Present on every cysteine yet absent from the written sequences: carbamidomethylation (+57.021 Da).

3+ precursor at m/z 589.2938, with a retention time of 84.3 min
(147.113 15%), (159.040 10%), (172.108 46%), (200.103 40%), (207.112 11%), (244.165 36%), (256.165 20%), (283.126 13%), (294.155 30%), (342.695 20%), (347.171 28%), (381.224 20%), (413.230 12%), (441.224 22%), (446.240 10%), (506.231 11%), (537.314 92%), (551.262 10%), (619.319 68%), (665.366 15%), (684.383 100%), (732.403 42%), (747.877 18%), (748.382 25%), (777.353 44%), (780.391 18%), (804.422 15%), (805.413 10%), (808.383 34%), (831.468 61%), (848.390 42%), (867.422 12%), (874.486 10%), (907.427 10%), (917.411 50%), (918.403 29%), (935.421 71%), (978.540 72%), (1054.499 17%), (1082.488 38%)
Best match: (+43.01)-DLSRFDASFFGVHPK
Match probability: 99%
PTMs: carbamylation on the N-terminus | Calculated monoisotopic mass: 1764.8584 Da | Mass error: +0.7 ppm | Share of listed intensity explained: 57% | Protein match: Fatty acid synthase (FASN, P49327) | Taxon: Homo sapiens | Measured neutral mass: 1764.860 Da | Residues whose order the peaks leave open: S3-D6, G11-V12
Ion assignments:
(147.113 15%) "y1", (159.040 10%) "b1", (172.108 46%) "unknown", (200.103 40%) "unknown", (207.112 11%) "unknown", (244.165 36%) "y2", (256.165 20%) "unknown", (283.126 13%) "unknown", (294.155 30%) "int. GVH", (342.695 20%) "y6^2+", (347.171 28%) "unknown", (381.224 20%) "y3", (413.230 12%) "unknown", (441.224 22%) "int. FGVH", (446.240 10%) "unknown", (506.231 11%) "unknown", (537.314 92%) "y5", (551.262 10%) "unknown", (619.319 68%) "unknown", (665.366 15%) "unknown", (684.383 100%) "y6", (732.403 42%) "unknown", (747.877 18%) "y13^2+", (748.382 25%) "y13^2+ 13C", (777.353 44%) "b6", (780.391 18%) "unknown", (804.422 15%) "y14^2+", (805.413 10%) "unknown", (808.383 34%) "unknown", (831.468 61%) "unknown", (848.390 42%) "b7", (867.422 12%) "unknown", (874.486 10%) "unknown", (907.427 10%) "a8", (917.411 50%) "b8-H2O", (918.403 29%) "b8-NH3", (935.421 71%) "b8", (978.540 72%) "unknown", (1054.499 17%) "a9", (1082.488 38%) "b9"

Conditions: The sample comes from Homo sapiens. Sample details: strain: NB4; material: cells; medium: RPMI-1640; method: label-free nanoLC-MS/MS, Q Exactive, Top10 HCD. Enzyme used for proteolysis: trypsin. Fragmentation method: HCD.